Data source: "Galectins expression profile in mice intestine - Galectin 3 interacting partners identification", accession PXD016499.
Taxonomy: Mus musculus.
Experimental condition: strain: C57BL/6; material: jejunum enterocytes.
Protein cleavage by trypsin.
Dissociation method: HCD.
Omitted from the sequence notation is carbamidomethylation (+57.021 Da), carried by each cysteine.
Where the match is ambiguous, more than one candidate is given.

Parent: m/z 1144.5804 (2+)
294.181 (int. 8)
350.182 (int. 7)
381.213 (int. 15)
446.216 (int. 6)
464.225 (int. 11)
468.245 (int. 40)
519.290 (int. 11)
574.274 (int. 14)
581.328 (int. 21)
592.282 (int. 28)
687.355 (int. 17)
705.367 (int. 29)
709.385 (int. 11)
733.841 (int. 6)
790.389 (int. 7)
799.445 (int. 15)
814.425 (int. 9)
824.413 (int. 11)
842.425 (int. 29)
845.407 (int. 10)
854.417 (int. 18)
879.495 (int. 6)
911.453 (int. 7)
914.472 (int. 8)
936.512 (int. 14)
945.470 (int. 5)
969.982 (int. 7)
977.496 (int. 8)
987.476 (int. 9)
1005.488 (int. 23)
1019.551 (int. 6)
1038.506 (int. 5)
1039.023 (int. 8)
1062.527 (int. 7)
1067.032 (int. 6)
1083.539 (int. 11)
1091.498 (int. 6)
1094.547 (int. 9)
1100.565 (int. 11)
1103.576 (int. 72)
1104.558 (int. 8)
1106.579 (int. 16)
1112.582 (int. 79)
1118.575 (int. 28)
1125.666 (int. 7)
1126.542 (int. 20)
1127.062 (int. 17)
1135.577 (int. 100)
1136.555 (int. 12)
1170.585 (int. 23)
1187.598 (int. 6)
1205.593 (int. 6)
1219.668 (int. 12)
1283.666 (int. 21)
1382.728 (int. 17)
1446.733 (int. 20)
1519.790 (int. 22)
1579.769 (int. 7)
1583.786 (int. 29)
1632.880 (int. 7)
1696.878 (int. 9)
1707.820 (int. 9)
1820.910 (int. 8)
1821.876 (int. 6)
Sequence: [+42.0106]-LGHNQLHYLSM[+15.9949]GGLQISSFK
Estimated confidence: leaning, 75%
Could also be: none found
Observed mass: 2287.146 Da
What each peak is: y(2) = 294.181; b(3) = 350.182; y(3) = 381.213; b(4)-H2O = 446.216; b(4) = 464.225; y(4) = 468.245; b(5)-H2O = 574.274; y(5) = 581.328; b(5) = 592.282; b(6)-H2O = 687.355; b(6) = 705.367; y(6) = 709.385; b(13)++ = 733.841; b(14)++ = 790.389; a(7) = 814.425; b(7)-H2O = 824.413; b(7) = 842.425; b(15)-H2O++ = 845.407; b(15)++ = 854.417; y(8) = 879.495; y(9) = 936.512; b(17)-H2O++ = 945.470; y(17)++ = 969.982; a(8) = 977.496; b(8)-H2O = 987.476; b(8) = 1005.488; y(10)-CH4SO = 1019.551; b(19)-H2O++ = 1062.527; y(19)++ = 1067.032; y(10) = 1083.539; b(9)-H2O = 1100.565; y(11)-CH4SO = 1106.579; precursor-CH4SO++ = 1112.582; b(9) = 1118.575; precursor-H2O++ = 1135.577; y(11) = 1170.585; b(10)-H2O = 1187.598; b(10) = 1205.593; y(12)-CH4SO = 1219.668; y(12) = 1283.666; y(13)-CH4SO = 1382.728; y(13) = 1446.733; y(14)-CH4SO = 1519.790; b(14) = 1579.769; y(14) = 1583.786; y(15)-CH4SO = 1632.880; y(15) = 1696.878; b(15) = 1707.820; b(16) = 1820.910